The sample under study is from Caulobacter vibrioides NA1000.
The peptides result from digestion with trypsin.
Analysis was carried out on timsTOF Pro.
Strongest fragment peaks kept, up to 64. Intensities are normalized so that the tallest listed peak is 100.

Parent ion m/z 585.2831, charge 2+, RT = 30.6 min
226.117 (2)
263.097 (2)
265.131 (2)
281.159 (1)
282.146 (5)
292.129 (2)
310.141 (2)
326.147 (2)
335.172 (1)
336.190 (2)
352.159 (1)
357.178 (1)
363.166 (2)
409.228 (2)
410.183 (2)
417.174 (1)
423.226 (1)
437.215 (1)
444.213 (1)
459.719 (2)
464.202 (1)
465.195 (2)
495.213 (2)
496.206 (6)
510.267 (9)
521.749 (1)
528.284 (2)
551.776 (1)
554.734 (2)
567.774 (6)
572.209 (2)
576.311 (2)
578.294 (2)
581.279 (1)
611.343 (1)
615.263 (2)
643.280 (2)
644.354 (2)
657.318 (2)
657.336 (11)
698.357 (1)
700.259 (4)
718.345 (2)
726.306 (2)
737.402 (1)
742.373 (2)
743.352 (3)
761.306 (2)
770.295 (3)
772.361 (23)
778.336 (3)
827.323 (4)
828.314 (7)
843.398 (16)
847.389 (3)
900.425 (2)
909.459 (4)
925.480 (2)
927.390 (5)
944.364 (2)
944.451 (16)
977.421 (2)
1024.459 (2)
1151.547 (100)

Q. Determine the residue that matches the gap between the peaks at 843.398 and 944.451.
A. Gap of 101.053 observed, consistent with residue mass 101.048 for threonine (T).

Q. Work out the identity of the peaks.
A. 510.267 y4, 657.336 y5, 772.361 y6, 843.398 y7, 944.451 y8, 226.117 b2, 310.141 b3-NH3, 496.206 b5-NH3

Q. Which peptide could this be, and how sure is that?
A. QPTADFTYAR [99%]

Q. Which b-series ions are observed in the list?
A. b2.

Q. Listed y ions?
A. y4, y5, y6, y7 and y8.